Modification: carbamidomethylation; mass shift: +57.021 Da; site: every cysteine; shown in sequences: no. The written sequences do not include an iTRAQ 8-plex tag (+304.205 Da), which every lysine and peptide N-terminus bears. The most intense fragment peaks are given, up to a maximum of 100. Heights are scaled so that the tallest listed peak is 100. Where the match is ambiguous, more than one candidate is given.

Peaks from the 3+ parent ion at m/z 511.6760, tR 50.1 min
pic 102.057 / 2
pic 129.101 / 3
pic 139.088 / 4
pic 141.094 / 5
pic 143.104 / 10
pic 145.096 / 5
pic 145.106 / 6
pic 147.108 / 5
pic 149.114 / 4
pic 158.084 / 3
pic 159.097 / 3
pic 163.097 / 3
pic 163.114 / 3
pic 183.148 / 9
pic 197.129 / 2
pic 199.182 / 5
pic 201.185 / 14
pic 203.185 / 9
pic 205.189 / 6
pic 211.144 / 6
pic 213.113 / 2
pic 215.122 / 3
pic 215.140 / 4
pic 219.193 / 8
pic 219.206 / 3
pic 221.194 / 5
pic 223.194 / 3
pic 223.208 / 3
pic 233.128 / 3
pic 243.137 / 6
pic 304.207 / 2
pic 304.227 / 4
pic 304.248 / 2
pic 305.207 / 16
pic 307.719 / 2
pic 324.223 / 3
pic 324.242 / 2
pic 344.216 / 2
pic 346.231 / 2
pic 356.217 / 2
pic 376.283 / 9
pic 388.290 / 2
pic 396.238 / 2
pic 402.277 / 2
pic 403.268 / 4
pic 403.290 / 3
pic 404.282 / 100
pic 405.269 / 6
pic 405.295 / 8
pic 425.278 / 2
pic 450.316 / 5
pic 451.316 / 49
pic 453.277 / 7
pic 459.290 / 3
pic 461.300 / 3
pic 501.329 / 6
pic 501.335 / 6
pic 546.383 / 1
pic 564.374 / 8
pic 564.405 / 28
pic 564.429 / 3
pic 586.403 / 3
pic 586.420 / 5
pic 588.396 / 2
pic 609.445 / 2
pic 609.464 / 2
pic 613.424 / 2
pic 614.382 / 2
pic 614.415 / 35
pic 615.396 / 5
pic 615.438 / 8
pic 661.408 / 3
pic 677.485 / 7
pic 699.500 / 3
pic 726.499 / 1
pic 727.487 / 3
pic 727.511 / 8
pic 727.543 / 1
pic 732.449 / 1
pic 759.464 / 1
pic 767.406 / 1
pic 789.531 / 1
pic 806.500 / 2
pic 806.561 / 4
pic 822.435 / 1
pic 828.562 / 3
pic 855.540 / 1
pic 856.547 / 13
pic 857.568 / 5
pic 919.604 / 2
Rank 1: VPLLEILK
Posterior probability: 0.99
Lower-ranked matches: none
Modified residues: only the fixed ones
Molecular formula: C59[13C]14H129N15[15N]2O17
Precursor mass error: -6.6 ppm
Cleavages seen: 7 of 7
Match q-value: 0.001
From protein: Senataxin (SETX, A0ABI7ZJW8)
Position in protein: 112-119
Protein's organism: Felis catus
Observed mass: 1532.006 Da
Annotation: 183.148 int(PL-CO), 211.144 int(PL), 215.140 int(LE-CO), 243.137 int(LE), 356.217 int(LLE), 376.283 a1, 404.282 b1, 451.316 y1, 501.335 b2, 564.405 y2, 586.420 a3, 614.415 b3, 677.485 y3, 727.511 b4, 856.547 b5, 919.604 y5

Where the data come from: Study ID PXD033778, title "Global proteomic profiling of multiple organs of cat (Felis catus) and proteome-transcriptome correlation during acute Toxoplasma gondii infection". Organism: Felis catus. The sample: time: 7 days post-infection. Proteins were subjected to digestion with trypsin. Acquisition instrument: TripleTOF 5600.